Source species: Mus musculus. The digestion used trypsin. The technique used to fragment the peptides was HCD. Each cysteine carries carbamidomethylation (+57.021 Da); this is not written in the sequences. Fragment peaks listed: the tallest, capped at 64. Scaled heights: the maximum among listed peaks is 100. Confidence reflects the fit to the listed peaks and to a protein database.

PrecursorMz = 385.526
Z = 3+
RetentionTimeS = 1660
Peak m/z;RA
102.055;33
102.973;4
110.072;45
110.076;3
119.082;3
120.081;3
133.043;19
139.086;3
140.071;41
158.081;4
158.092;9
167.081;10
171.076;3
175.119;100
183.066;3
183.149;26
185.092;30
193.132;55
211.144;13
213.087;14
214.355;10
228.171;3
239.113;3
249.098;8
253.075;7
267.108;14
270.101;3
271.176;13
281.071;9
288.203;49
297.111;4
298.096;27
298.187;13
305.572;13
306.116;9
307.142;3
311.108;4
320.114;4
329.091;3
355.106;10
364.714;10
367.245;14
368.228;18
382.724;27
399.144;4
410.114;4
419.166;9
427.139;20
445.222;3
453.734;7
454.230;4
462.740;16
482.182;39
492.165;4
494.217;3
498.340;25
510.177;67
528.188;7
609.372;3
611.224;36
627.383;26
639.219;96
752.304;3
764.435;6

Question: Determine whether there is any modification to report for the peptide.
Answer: No, there is none to report.

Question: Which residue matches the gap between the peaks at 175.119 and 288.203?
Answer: Subtraction gives 113.084, which matches the residue mass of leucine or isoleucine (L/I) (113.084).

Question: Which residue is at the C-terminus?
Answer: Residue: arginine (R).

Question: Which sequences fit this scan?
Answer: ETCHELPIR (prob. 99%)

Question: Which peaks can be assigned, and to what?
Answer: 102.055 is a1 | 110.072 is Imm-H | 133.043 is Imm-C(cam) | 158.092 is y1-NH3 | 175.119 is y1 | 183.149 is LP-CO internal | 193.132 is y3^2 | 211.144 is LP internal | 213.087 is b2-H2O | 239.113 is HE-CO internal | 249.098 is HE-H2O internal | 267.108 is HE internal | 270.101 is CH-CO internal | 271.176 is y2-NH3 | 288.203 is y2 | 298.096 is CH internal | 320.114 is b5-H2O^2 | 367.245 is y3-H2O | 368.228 is y3-NH3 | 382.724 is y6^2 | 399.144 is TCH internal | 427.139 is CHE internal | 453.734 is y7-H2O^2 | 454.230 is y7-NH3^2 | 462.740 is y7^2 | 498.340 is y4 | 510.177 is b4-H2O | 528.188 is b4 | 609.372 is y5-H2O | 627.383 is y5 | 639.219 is b5-H2O | 752.304 is b6-H2O | 764.435 is y6